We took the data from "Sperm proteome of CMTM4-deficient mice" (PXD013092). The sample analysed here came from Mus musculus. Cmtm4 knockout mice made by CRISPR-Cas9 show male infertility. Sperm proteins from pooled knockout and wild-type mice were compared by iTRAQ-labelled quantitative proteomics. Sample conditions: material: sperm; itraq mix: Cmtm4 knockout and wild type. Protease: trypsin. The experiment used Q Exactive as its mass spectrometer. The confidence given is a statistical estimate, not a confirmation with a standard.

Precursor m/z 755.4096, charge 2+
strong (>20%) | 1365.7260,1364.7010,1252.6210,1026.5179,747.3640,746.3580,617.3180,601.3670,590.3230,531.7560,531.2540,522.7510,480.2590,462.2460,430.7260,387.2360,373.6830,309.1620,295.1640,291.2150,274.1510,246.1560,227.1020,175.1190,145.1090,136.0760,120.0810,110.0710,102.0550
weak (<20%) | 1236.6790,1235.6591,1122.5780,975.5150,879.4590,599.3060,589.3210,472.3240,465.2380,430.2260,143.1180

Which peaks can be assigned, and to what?
102.06 is immonium E | 120.08 is immonium F | 136.08 is immonium Y | 145.11 is tag ion | 175.12 is y1 | 472.32 is y4 | 601.37 is y5 | 879.46 is y7 | 1026.52 is y8 | 1252.62 is y10

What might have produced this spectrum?
(itraq4)-LPEFYDEALLR 99%

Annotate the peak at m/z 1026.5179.
Peak m/z 1026.5179 -> y8: the last 8 residues (FYDEALLR), charge 1+.

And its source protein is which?
Ubiquitin-protein ligase E3C (Ube3c, Q80U95), residues 1057 to 1067.

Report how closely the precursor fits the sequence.
The m/z should be 755.4071 in theory, so the error is +3.3 ppm.